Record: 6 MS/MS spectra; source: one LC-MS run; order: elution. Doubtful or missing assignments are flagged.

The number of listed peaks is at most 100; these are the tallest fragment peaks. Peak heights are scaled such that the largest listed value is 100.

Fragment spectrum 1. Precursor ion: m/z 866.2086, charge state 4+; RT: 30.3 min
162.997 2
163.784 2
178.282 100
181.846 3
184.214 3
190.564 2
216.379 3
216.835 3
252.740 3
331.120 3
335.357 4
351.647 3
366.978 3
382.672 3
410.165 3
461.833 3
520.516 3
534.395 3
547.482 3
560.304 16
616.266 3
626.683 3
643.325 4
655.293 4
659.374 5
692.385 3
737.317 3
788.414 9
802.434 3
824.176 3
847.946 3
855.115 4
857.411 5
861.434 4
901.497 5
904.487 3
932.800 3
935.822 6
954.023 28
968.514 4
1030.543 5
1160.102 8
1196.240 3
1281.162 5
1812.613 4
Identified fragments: 560.304 (y5) | 655.293 (PEEGIE internal) | 659.374 (y6) | 788.414 (y7) | 847.946 (b16²⁺) | 901.497 (y8) | 904.487 (b17²⁺) | 954.023 (b18²⁺) | 1030.543 (y9) | 1160.102 (b22²⁺) | 1281.162 (b24²⁺)
Candidates, best first:
1. SGNKLVLNVGYSHPVEIVPEEGIEIEVPSQTK [90%]
Mass error: -1.1 ppm
Species: Bacillus subtilis

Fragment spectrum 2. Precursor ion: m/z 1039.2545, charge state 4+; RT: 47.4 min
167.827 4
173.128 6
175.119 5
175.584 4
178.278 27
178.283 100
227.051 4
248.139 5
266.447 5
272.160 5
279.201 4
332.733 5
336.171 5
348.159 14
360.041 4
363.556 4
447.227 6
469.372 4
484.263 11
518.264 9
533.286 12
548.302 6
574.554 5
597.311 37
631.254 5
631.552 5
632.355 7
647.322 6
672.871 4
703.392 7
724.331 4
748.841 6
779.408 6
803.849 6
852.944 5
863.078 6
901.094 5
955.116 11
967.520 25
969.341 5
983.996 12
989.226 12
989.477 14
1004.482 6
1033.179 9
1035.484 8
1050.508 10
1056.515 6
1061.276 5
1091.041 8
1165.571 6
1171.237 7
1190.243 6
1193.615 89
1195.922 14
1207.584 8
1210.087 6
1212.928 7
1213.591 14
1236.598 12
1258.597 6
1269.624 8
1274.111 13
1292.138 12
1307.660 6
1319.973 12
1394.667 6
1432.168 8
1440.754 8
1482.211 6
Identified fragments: 173.128 (a2) | 348.159 (b3) | 447.227 (b4) | 484.263 (y9²⁺) | 518.264 (b5) | 597.311 (y11²⁺) | 967.520 (y9) | 989.226 (y34⁴⁺) | 989.477 (y34⁴⁺ 13C) | 1056.515 (y18²⁺) | 1193.615 (y11) | 1212.928 (y31³⁺) | 1236.598 (y32³⁺) | 1269.624 (y33³⁺)
Candidates, best first:
1. SLM[Oxidation]VAQNDIEIDKEALQQYM[Oxidation]SFQFVPEPSTLDAHVK [60%]
2. none of these [40%]

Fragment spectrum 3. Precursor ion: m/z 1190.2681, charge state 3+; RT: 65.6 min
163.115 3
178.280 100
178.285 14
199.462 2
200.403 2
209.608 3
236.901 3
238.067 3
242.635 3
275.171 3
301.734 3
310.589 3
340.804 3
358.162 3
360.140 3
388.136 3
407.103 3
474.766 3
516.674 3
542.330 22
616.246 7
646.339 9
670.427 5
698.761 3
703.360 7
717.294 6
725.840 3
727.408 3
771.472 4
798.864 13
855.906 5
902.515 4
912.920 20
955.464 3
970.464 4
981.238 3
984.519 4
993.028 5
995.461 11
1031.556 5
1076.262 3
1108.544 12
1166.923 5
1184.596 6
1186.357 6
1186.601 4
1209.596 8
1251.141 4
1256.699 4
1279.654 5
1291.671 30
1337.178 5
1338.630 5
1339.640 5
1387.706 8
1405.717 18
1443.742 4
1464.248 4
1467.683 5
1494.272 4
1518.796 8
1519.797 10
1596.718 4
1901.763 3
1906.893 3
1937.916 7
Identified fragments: 275.171 (y3) | 358.162 (ELD internal) | 360.140 (TEE internal) | 388.136 (EEE internal) | 542.330 (y6) | 646.339 (y12²⁺) | 670.427 (y7) | 703.360 (y13²⁺) | 771.472 (y8) | 798.864 (b13²⁺) | 902.515 (y9) | 912.920 (b15²⁺) | 995.461 (b8) | 1031.556 (y10) | 1108.544 (b9) | 1184.596 (precursor-NH3³⁺) | 1209.596 (b10) | 1291.671 (y12) | 1338.630 (b11) | 1339.640 (b11 13C) | 1387.706 (y13-H2O) | 1405.717 (y13) | 1467.683 (b12) | 1518.796 (y14) | 1519.797 (y14 13C) | 1596.718 (b13) | 1937.916 (b16)
Candidates, best first:
1. DLC[+71.0371]LQHDVLTEEELDIILNPYEMTKPGIAGK [90%]
Species: Bacillus subtilis

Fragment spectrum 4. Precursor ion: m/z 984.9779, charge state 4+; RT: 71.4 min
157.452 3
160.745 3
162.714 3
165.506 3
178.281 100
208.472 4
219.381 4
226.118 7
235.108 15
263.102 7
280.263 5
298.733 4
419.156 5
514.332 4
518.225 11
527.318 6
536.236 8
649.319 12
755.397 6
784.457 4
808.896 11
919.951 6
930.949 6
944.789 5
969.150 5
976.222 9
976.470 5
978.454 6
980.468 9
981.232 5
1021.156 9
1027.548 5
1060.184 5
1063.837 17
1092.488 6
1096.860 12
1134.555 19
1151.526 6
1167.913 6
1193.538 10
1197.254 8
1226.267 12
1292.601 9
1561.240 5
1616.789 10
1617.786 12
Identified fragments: 235.108 (a2) | 263.102 (b2) | 419.156 (b4-H2O) | 808.896 (y13²⁺) | 978.454 (y24³⁺) | 1092.488 (y8) | 1193.538 (y9) | 1292.601 (y10) | 1616.789 (y13) | 1617.786 (y13 13C)
Candidates, best first:
1. DFSSILVELDFHQM[+15.9949]DLALETPQVVTYQDSC[+71.0371]HLR [60%]
2. none of these [40%]

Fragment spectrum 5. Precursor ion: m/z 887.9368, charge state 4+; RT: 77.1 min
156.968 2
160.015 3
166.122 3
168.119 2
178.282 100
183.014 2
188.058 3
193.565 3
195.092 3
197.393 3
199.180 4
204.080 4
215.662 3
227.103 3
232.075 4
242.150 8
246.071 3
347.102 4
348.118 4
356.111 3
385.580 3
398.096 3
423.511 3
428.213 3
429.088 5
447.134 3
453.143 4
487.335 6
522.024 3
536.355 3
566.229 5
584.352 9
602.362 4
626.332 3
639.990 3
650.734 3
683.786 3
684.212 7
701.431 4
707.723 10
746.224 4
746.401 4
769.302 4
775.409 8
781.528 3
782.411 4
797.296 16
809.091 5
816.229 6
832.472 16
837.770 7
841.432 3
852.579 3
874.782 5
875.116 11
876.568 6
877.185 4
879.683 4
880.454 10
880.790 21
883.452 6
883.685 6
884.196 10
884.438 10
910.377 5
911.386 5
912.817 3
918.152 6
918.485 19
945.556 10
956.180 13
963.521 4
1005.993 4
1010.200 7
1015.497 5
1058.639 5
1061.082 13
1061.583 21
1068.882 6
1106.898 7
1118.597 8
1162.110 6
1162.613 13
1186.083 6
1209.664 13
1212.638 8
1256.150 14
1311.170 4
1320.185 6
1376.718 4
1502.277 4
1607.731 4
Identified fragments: 204.080 (a2) | 232.075 (b2) | 347.102 (b3) | 453.143 (DC[+71.0371]Y internal) | 487.335 (y4) | 566.229 (DC[+71.0371]YI internal) | 584.352 (y5-H2O) | 602.362 (y5) | 684.212 (b5) | 701.431 (y6) | 707.723 (y18³⁺) | 769.302 (a6) | 797.296 (b6) | 832.472 (y7) | 837.770 (y22³⁺) | 880.454 (y23³⁺) | 880.790 (y23³⁺ 13C) | 883.685 (precursor-NH3⁴⁺) | 910.377 (b7) | 918.152 (y24³⁺) | 918.485 (y24³⁺ 13C) | 945.556 (y8) | 1010.200 (y26³⁺) | 1058.639 (y9) | 1061.082 (y18²⁺) | 1061.583 (y18²⁺ 13C) | 1118.597 (y19²⁺) | 1162.110 (y20²⁺) | 1162.613 (y20²⁺ 13C) | 1212.638 (y21²⁺) | 1256.150 (y22²⁺) | 1311.170 (y23-H2O²⁺) | 1320.185 (y23²⁺) | 1376.718 (y24²⁺)
Candidates, best first:
1. GC[+71.0371]DC[+71.0371]YIIQSTSDPVNEHIMELLIMVDALKR [90%]
Species: Bacillus subtilis

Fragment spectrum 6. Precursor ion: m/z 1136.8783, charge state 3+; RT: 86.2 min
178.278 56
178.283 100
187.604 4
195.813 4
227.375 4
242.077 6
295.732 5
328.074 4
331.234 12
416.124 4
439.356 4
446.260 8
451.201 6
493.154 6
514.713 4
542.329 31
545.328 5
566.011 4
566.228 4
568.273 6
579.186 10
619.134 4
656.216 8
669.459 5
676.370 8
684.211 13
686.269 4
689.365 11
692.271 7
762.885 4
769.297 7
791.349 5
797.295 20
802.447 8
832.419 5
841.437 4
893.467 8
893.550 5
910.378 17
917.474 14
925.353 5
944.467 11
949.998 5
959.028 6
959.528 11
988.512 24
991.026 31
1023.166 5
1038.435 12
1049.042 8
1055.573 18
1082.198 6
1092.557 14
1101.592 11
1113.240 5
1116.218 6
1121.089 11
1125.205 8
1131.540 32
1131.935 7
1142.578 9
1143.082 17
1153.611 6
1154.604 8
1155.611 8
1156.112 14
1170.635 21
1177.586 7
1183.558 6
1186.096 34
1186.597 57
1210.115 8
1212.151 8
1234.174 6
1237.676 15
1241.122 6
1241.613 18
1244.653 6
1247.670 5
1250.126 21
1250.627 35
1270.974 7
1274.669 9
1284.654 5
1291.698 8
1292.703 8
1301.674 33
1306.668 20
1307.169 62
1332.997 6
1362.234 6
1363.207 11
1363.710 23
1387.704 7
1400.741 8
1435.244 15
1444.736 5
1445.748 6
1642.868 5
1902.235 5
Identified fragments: 331.234 (y3) | 446.260 (y4) | 451.201 (C[+71.0371]YI internal) | 545.328 (y5) | 566.228 (DC[+71.0371]YI internal) | 656.216 (a5) | 676.370 (y6) | 684.211 (b5) | 769.297 (a6) | 797.295 (b6) | 910.378 (b7) | 959.028 (y17-CH4SO²⁺) | 959.528 (y17-CH4SO²⁺ 13C) | 991.026 (y17²⁺) | 1038.435 (b8) | 1142.578 (y20²⁺) | 1143.082 (y20²⁺ 13C) | 1177.586 (y21-NH3²⁺) | 1186.096 (y21²⁺) | 1186.597 (y21²⁺ 13C) | 1241.122 (y22-H2O²⁺) | 1241.613 (y22-NH3²⁺) | 1250.126 (y22²⁺) | 1250.627 (y22²⁺ 13C) | 1274.669 (y11-NH3) | 1291.698 (y11) | 1292.703 (y11 13C) | 1306.668 (y23²⁺) | 1363.207 (y24²⁺) | 1363.710 (y24²⁺ 13C) | 1444.736 (y25²⁺)
Candidates, best first:
1. GC[+71.0371]DC[+71.0371]YIIQSTSDPVNEHIM[+15.9949]ELLIMVDALK [85%]
2. none of these [15%]
Species: Bacillus subtilis

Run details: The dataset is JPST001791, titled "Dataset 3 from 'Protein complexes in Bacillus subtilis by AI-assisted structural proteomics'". Organism(s): Bacillus subtilis subsp. subtilis str. 168. In-cell crosslinking mass spectrometry with the cleavable crosslinker DSSO was used to map protein-protein interactions in Bacillus subtilis. For this dataset the soluble proteome of crosslinked cells was separated by protein size exclusion chromatography into pools, each digested, with crosslinked peptides enriched and fractionated by cation exchange and peptide size exclusion chromatography before LC-MS; results were used to validate AlphaFold-Multimer models. Sample conditions: strain: 168; material: cells, soluble proteome; treatment: in-cell crosslinking with DSSO; extract: crosslinked peptides enriched by cation exchange and size exclusion chromatography. enzyme=trypsin. Instrument for these spectra: Orbitrap Fusion Lumos.